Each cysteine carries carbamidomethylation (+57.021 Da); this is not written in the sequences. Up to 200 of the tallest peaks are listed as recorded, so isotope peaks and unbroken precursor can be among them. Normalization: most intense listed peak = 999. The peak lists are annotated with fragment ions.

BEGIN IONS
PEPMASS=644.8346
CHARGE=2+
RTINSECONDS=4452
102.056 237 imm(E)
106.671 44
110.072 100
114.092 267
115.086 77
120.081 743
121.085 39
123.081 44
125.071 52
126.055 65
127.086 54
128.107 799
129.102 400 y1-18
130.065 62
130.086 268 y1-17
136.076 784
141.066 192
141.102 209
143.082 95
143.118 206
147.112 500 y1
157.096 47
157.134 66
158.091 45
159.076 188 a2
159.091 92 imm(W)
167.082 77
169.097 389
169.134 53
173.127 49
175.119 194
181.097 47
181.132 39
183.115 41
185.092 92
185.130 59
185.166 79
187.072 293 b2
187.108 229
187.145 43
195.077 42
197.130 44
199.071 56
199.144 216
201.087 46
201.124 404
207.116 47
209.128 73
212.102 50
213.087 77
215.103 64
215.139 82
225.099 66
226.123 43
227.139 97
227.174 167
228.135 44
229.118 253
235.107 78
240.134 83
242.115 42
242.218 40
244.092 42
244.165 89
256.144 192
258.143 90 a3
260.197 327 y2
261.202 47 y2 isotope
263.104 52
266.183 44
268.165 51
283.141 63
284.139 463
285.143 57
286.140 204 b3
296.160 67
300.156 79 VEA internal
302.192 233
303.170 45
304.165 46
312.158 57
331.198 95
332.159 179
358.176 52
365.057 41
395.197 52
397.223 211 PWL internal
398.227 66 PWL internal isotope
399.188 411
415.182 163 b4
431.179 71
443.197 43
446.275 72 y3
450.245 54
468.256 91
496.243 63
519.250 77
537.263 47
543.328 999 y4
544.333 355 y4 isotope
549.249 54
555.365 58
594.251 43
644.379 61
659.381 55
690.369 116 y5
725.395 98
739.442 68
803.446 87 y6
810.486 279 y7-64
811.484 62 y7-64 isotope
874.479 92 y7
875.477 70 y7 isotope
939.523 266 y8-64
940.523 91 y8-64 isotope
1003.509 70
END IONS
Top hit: ADVEALM[+15.9949]PWLK
Certainty: 99%
Modifications: oxidation on M7
Molecular formula: C59H93N13O17S
Explained intensity: 34%
Bonds covered: 9 of 10
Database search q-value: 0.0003
Protein match: phosphoserine transaminase (PTTT1_LOCUS269, A0A8J9WZU8)
Location: 353-363
Stretches of unproven order: A1-D2

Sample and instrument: Sample from Phaeodactylum tricornutum. Recorded for this sample: strain: Pt1 CCMP2561; material: cells; time: 7 days. enzyme=trypsin. How were the spectra acquired? On Q Exactive HF, using HCD.